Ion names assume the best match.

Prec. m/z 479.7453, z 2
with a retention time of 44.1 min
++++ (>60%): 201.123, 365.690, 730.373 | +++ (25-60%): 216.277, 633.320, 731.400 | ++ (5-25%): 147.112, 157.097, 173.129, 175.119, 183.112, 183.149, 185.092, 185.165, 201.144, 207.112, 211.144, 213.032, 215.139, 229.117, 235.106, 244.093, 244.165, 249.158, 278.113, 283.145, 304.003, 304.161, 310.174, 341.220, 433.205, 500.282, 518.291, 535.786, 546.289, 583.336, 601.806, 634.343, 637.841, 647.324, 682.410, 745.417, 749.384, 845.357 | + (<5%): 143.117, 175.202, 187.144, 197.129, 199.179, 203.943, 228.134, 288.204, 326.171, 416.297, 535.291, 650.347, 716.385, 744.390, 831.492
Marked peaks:
175.119	y1
304.161	y2
433.205	y3
546.289	y4
633.320	y5
730.373	y6
365.690	y6^2
229.117	b2
326.171	b3
201.123	a2
157.097	internal PS-CO
183.149	internal LP-CO
185.092	internal PS
211.144	internal LP
Suggested sequence: DLPSIEER, near certain
Error: -0.7 ppm
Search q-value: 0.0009
Protein: Collagen alpha-3(VI) chain (COL6A3, E1BB91)
Protein positions: 1600-1607

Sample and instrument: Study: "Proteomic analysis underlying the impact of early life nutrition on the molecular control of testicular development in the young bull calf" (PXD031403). Sample: Bos taurus. The sample: material: testes parenchyma. Proteins were digested with trypsin. Tandem mass spectra were obtained on Q Exactive by means of HCD fragmentation.